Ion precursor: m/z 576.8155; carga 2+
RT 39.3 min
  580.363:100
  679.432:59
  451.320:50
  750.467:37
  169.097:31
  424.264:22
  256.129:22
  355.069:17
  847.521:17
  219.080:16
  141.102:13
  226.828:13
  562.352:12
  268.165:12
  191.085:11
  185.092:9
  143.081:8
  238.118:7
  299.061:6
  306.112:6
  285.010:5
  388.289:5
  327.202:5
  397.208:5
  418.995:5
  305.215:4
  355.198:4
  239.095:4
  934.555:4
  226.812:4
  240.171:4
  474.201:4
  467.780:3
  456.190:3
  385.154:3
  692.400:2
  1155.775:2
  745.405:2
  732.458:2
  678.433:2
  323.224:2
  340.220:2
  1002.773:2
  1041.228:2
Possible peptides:
#1 SMSPAVEK[TMTpro] | 99%
Mods: a TMTpro tag on K8; Explained intensity: 83%; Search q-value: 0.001; Neutral mass: 1151.616 Da
Labelled peaks: 141.102 -> int PA-CO, 169.097 -> int PA, 185.092 -> int SP, 191.085 -> a2, 219.080 -> b2, 238.118 -> int SPA-H2O, 256.129 -> int SPA, 268.165 -> int PAV, 305.215 -> cleaved tag, 306.112 -> b3, 355.198 -> int SPAV, 385.154 -> b4-H2O, 397.208 -> int PAVE, 424.264 -> y5++, 451.320 -> y1, 456.190 -> b5-H2O, 467.780 -> y6++, 474.201 -> b5, 562.352 -> y2-H2O, 580.363 -> y2, 679.432 -> y3, 732.458 -> y4-H2O, 750.467 -> y4, 847.521 -> y5, 934.555 -> y6

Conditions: Digestion of the proteins employed trypsin. Acquired on Orbitrap Fusion Lumos.